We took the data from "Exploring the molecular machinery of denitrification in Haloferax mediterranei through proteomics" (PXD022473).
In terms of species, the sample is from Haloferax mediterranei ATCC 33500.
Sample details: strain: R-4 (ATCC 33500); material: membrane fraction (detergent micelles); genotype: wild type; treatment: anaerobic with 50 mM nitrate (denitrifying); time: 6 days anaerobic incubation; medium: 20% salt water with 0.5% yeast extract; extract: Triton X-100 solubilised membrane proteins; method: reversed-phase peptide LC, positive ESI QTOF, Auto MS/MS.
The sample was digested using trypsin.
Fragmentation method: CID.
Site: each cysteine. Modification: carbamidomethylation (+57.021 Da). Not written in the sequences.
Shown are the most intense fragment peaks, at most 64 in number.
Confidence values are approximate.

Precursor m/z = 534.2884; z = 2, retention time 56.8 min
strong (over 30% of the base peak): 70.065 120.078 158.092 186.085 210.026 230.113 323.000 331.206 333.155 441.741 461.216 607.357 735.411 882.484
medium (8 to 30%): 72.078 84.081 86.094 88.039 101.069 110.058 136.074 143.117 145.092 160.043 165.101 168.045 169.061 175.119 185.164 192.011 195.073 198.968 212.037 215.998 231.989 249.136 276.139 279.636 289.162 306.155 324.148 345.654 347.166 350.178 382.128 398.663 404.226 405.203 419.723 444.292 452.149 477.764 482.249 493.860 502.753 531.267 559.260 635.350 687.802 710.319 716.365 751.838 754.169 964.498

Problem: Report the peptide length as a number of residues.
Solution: 9 residues in total.

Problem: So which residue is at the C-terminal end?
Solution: R (arginine).

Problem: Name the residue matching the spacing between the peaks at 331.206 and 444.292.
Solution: The spacing of 113.086 matches leucine or isoleucine (L/I), whose residue mass is 113.084.

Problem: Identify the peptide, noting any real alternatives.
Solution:
1. NAFQYIGVR | 99%

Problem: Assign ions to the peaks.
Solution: immonium V (72.078), immonium L/I (86.094), immonium F (120.078), immonium Y (136.074), a(2) (158.092), b(2)-NH3 (169.061), y(1) (175.119), b(2) (186.085), y(3) (331.206), b(3) (333.155), y(7)++ (441.741), y(4) (444.292), b(4) (461.216), y(5) (607.357), y(6) (735.411), y(7) (882.484)

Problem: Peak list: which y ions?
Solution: y1, y3, y4, y5, y6 and y7.

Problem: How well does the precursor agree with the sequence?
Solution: From the calculated m/z, 534.2853, an error of +5.9 ppm follows.

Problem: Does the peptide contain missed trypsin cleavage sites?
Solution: None.

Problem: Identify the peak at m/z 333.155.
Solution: The signal at m/z 333.155 is annotated b(3): the first 3 residues (NAF), charge 1+.